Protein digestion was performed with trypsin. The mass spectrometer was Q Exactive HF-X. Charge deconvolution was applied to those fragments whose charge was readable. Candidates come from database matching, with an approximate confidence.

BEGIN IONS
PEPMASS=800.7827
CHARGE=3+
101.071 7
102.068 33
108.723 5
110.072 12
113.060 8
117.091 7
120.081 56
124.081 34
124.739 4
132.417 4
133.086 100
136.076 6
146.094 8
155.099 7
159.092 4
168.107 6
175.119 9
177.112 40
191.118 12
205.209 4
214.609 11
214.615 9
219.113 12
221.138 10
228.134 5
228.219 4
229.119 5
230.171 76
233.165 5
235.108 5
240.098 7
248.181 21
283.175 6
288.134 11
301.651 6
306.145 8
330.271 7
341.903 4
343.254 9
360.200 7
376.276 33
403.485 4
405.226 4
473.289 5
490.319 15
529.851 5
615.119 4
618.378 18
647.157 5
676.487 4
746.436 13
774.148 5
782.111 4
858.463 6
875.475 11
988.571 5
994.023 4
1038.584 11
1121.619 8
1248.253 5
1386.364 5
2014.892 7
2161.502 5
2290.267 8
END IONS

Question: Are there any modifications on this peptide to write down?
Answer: Yes, the peptide is modified: a TMT 6/10/11-plex tag on K7 and a TMT 6/10/11-plex tag on K16.

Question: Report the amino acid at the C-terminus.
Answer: Lysine (K).

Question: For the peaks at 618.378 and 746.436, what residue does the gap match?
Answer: The spacing of 128.058 matches glutamine (Q), whose residue mass is 128.059.

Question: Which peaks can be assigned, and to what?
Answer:
- 376.276: y1 +K(tmt)
- 490.319: y2 +N
- 618.378: y3 +Q
- 746.436: y4 +Q
- 875.475: y5 +E
- 988.571: y6 +L
- 219.113: b2 +FA
- 306.145: b3 +S
- 1038.584: b7
- 473.289: y2-NH3
- 288.134: b3-H2O
- 191.118: a2
- 101.071: imm Q
- 120.081: imm F
- 230.171: cleaved tag

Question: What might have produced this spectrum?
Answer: FASFIDK(tmt)VQFLEQQNK(tmt)
P(correct): 99%

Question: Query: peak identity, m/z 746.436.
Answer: You are looking at y4 at m/z 746.436, which corresponds to the last 4 residues (QQNK), charge 1+.

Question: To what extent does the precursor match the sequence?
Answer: Compared with the calculated m/z (800.7824), the error amounts to +0.3 ppm.

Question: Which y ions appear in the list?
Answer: y1, y2, y3, y4, y5 and y6.